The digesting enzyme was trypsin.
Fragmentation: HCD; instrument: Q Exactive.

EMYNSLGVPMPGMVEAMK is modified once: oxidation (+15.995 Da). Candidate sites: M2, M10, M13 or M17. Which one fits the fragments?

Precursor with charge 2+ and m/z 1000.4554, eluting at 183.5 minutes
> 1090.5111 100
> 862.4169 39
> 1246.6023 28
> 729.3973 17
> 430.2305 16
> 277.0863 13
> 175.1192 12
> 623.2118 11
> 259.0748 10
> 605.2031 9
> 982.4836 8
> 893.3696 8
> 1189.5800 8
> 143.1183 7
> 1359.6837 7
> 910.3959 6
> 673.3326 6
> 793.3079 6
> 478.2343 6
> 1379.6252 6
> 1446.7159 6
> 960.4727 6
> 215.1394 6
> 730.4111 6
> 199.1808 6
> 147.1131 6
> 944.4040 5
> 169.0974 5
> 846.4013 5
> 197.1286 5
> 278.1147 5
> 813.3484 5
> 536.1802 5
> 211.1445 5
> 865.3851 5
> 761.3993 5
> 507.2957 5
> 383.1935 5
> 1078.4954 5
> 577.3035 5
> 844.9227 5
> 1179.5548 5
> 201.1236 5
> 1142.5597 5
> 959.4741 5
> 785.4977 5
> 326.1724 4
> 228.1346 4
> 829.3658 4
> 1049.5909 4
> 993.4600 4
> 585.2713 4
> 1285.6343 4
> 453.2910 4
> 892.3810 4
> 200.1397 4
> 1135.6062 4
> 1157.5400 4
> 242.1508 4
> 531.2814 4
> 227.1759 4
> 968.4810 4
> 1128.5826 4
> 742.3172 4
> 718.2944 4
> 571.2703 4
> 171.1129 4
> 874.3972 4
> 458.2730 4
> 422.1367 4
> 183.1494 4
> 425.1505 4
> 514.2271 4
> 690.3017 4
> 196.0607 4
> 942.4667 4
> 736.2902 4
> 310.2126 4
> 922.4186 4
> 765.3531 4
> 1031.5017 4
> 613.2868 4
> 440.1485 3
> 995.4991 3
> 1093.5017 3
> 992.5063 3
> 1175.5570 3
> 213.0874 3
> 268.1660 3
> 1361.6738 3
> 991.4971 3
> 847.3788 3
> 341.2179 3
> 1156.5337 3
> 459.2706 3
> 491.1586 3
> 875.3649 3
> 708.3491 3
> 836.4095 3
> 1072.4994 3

The modification is located at M2, i.e. EM(+15.99)YNSLGVPMPGMVEAMK. With the modification on M2 there is a fit to b2 at 277.0863, y10 at 1090.5111 and y12 at 1246.6023; with it on M10 there is not. The signal assigned to y8 at 862.4169, y10 at 1090.5111 and y12 at 1246.6023 is compatible with M2 and not with M13. The ion evidence from y8 at 862.4169, y10 at 1090.5111 and y12 at 1246.6023 matches a modified M2 and not a modification on M17.

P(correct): 99%
Interpreted peaks: internal-LG-CO at 143.1183 | y1 at 147.1131 | internal-LG at 171.1129 | internal-VP at 197.1286 | internal-SL at 201.1236 | b2-CH4SO at 213.0874 | b2-H2O at 259.0748 | b2 at 277.0863 | internal-YN at 278.1147 | b3-H2O at 422.1367 | internal-M(+15.99)YN at 425.1505 | b3 at 440.1485 | y4 at 478.2343 | b4-H2O at 536.1802 | y5 at 577.3035 | internal-PGMVEA at 585.2713 | internal-PMPGMV at 613.2868 | b5-H2O at 623.2118 | y6 at 708.3491 | b8-CH4SO at 846.4013 | y8 at 862.4169 | b8-H2O at 892.3810 | b8-NH3 at 893.3696 | b8 at 910.3959 | y9 at 993.4600 | y10-H2O at 1072.4994 | y10 at 1090.5111 | y11 at 1189.5800 | y12 at 1246.6023 | y13 at 1359.6837 | y14 at 1446.7159